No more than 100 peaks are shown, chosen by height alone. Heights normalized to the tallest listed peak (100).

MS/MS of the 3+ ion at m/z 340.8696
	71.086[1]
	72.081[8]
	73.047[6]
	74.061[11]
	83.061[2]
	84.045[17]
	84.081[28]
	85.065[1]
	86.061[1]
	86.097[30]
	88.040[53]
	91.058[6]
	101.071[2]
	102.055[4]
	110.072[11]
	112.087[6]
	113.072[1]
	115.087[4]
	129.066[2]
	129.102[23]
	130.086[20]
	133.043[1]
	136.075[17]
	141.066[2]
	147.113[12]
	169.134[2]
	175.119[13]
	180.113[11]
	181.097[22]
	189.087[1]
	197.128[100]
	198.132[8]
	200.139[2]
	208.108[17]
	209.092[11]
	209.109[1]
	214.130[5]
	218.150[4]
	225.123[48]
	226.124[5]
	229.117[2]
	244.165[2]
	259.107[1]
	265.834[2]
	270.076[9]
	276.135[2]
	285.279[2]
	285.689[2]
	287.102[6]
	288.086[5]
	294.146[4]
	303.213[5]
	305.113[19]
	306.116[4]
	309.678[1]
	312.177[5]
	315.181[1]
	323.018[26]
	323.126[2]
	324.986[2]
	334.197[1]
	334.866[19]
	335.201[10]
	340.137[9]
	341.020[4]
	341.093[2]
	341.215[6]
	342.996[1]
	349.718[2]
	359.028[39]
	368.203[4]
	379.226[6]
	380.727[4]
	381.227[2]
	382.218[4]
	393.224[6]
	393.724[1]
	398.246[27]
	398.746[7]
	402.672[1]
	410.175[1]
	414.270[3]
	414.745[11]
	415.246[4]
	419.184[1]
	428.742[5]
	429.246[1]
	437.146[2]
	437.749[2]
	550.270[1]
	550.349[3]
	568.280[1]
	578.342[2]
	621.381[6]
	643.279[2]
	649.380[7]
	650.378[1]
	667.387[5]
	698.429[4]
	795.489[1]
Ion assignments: 147.113 (y1), 74.061 (y1²⁺), 218.150 (y2), 414.270 (y4), 285.689 (y5²⁺), 698.429 (y6), 349.718 (y6²⁺), 795.489 (y7), 398.246 (y7²⁺), 265.834 (y7³⁺), 437.749 (b8²⁺), 129.102 (y1-H2O), 130.086 (y1-NH3), 200.139 (y2-H2O), 208.108 (b2-H2O), 209.092 (b2-NH3), 393.224 (b7-H2O²⁺), 428.742 (b8-H2O²⁺), 101.071 (a1), 334.866 (prec-H2O³⁺), 72.081 (Imm-V), 84.045 (Imm-Q-NH3), 84.081 (Imm-K-NH3), 112.087 (Imm-R-NH3), 209.109 (b2-H2O M+1), 335.201 (prec-H2O³⁺ M+1), 393.724 (b7-H2O²⁺ M+1), 398.746 (y7²⁺ M+1), 429.246 (b8-H2O²⁺ M+1)
Possible identities:
1) QPPQRPVAK	99%
Elemental formula: C45H77N15O12
Monoisotopic mass: 1019.5876 Da
Precursor mass error: -0.6 ppm
Explained intensity: 30%
Backbone bonds with an ion: 6 of 8
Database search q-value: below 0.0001
Order taken from the database: Q1-P2, P6-V7

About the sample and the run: The material is from Mus musculus. Conditions of this sample: strain: Pkd1 flox/flox; Pax8rtTA; TetOCre; material: primary kidney cell culture; extract: anti-Anks3 immunoprecipitate, 75 kDa gel band. Proteolysis was carried out with trypsin. Acquisition instrument: Q Exactive Plus.